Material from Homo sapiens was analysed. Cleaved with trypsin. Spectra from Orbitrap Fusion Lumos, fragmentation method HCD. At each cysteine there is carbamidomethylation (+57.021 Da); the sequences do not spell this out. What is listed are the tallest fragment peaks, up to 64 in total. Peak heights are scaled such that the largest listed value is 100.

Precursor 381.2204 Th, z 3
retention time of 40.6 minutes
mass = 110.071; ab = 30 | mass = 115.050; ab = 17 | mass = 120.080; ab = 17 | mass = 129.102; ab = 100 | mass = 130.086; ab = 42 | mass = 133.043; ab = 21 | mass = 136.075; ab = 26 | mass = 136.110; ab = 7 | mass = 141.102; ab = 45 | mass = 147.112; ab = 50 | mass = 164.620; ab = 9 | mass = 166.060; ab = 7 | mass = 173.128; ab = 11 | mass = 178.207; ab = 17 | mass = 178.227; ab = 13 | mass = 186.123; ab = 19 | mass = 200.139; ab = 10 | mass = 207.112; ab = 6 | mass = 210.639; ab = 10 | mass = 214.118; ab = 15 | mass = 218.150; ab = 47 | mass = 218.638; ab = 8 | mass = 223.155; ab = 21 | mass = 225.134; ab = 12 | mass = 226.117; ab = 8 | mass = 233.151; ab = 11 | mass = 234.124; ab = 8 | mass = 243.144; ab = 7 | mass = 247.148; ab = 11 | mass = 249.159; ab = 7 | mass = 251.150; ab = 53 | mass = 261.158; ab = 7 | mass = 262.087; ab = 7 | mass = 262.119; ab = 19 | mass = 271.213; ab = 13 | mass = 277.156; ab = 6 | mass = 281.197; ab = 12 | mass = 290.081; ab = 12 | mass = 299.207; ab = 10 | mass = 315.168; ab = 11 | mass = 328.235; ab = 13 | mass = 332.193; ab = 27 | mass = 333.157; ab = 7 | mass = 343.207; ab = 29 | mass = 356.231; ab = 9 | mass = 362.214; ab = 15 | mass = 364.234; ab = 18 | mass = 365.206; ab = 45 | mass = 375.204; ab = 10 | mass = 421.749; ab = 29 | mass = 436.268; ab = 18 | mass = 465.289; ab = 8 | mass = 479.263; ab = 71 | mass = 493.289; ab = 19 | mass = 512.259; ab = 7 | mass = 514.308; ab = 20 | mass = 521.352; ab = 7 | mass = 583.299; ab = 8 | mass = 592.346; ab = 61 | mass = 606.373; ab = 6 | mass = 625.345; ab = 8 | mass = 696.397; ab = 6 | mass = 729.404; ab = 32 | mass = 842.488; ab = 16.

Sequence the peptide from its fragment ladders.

In neutral form, the 3+ precursor at m/z 381.2204 has a mass of 1140.639 Da.

y series from the C-terminal end, starting value H2O + H+ (19.018):
y1 147.112: +128.094 = K
y2 218.150: +71.038 = A
y3 332.193: +114.043 = N
y4 479.263: +147.070 = F
y5 592.346: +113.083 = L/I
y6 729.404: +137.058 = H
y7 842.488: +113.084 = L/I
How far from the last y ion to MH+? 299.16 = maybe L/I + W; order not shown

Combined: <gap 299.16>LHLFNAK. These steps give only the mass of each gap. I and L are not distinguished.

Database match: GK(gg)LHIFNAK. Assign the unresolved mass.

299.16 Da is GK(gg), whose residues add up to 299.159.
The peptide's calculated mass is 1140.640 Da.

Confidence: confident
Fragment annotation: {"immonium H": 110.071, "immonium F": 120.080, "y1-H2O": 129.102, "y1-NH3": 130.086, "y1": 147.112, "y2-H2O": 200.139, "y2": 218.150, "y3-NH3": 315.168, "y3": 332.193, "int FNA": 333.157, "y8^3": 362.214, "int LHI": 364.234, "y6^2": 365.206, "int IFN": 375.204, "y7^2": 421.749, "y4": 479.263, "int K(gg)LH": 493.289, "int HIFN": 512.259, "y5": 592.346, "int K(gg)LHI": 606.373, "y6": 729.404, "y7": 842.488}